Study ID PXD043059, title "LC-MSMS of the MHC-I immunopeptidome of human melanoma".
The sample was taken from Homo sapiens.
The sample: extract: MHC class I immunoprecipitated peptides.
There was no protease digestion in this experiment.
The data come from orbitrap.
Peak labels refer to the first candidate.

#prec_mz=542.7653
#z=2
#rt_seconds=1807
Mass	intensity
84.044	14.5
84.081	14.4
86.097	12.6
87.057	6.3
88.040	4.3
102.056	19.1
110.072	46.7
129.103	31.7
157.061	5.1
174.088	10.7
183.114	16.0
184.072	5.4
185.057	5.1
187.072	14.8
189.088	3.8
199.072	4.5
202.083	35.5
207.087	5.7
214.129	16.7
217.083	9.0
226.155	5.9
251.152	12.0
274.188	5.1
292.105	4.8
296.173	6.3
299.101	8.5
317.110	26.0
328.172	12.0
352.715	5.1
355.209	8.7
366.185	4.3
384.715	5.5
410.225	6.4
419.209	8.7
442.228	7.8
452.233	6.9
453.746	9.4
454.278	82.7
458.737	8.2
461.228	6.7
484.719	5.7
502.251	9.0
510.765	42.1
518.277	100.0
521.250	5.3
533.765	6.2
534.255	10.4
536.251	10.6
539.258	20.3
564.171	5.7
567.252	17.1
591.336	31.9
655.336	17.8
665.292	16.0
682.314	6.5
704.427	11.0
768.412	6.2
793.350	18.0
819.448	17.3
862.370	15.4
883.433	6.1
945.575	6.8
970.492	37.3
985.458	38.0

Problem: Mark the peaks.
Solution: 274.19 (y2+); 518.28 (y4+); 655.34 (y5+); 328.17 (y5++); 384.72 (y6++); 442.23 (y7++); 202.08 (b2+); 317.11 (b3+); 567.25 (b5+); 454.28 (y4-CH4SO+); 591.34 (y5-CH4SO+); 296.17 (y5-CH4SO++); 704.43 (y6-CH4SO+); 352.72 (y6-CH4SO++); 819.45 (y7-CH4SO+); 184.07 (b2-H2O+); 185.06 (b2-NH3+); 299.10 (b3-H2O+); 87.06 (a1+); 174.09 (a2+); 539.26 (a5+); 510.77 (parent-CH4SO++); 533.77 (parent-H2O++); 534.26 (parent-NH3++); 86.10 (imm(L/I)); 88.04 (imm(D)); 110.07 (imm(H))

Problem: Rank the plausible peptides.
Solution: NSDLHPM[Oxidation]RV
Match confidence: 99%